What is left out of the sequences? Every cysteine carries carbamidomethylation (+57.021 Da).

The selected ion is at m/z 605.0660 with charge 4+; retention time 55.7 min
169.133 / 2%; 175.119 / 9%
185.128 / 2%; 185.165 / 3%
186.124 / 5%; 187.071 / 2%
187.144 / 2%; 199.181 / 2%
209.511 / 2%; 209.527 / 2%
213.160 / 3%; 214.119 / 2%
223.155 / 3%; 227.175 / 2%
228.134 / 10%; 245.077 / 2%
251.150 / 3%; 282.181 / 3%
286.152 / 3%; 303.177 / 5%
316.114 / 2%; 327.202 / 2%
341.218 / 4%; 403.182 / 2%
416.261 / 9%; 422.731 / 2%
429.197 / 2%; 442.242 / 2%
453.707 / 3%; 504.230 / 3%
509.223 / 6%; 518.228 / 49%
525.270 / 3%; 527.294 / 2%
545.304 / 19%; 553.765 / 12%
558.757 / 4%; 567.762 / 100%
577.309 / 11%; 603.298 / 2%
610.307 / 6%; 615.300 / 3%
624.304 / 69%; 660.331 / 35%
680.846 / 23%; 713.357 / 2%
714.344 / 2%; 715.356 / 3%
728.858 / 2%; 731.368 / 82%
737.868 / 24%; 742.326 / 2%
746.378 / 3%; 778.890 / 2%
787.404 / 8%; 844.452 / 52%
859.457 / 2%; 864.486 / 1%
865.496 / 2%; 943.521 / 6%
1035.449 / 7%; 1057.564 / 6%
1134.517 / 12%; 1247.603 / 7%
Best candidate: HINTHSDTEVLLNVLADELQR (confidence 0.99)
Mods: none; Molecular formula: C103H169N31O36; Theoretical neutral mass: 2416.2347 Da; From protein: Amidophosphoribosyltransferase (purF, Q0K8I2); Location: 122-142; Taxon: Cupriavidus necator
Labelled peaks: 175.119 y_1; 185.128 int. LA; 185.165 int. VL-CO; 186.124 int. NV-CO; 187.071 int. AD; 199.181 int. LL-CO; 213.160 int. VL; 214.119 int. NV; 223.155 a_2; 227.175 int. LL; 228.134 int. IN; 245.077 int. DE; 251.150 b_2; 286.152 y_2-NH3; 303.177 y_2; 316.114 int. ADE; 327.202 int. LNV; 341.218 int. LLN; 403.182 b_7²⁺; 416.261 y_3; 422.731 y_7²⁺; 429.197 int. LADE; 453.707 b_8²⁺; 509.223 b_9-H2O²⁺; 518.228 b_9²⁺; 525.270 b_14³⁺; 527.294 y_4-H2O; 545.304 y_4; 558.757 b_10-H2O²⁺; 567.762 b_10²⁺; 577.309 y_10-NH3²⁺; 603.298 b_5; 615.300 b_11-H2O²⁺; 624.304 b_11²⁺; 660.331 y_5; 680.846 b_12²⁺; 713.357 y_6-H2O; 714.344 y_6-NH3; 728.858 b_13-H2O²⁺; 731.368 y_6; 737.868 b_13²⁺; 778.890 b_14-NH3²⁺; 787.404 b_14²⁺; 844.452 y_7; 943.521 y_8; 1035.449 b_9; 1057.564 y_9; 1134.517 b_10; 1247.603 b_11

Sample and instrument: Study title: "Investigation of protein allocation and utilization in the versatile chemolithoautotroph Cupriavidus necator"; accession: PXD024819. The sample under study is from Cupriavidus necator H16. Experimental condition: strain: H16 (DSM 428); genome: GCA_000009285.2; material: whole cells; setting: chemostat steady state; medium: minimal medium, ammonium limitation (fructose carbon source); dilution rate: 0.25 per hour. The protein sample was treated with trypsin for digestion. Run on Q Exactive HF, fragmented with HCD.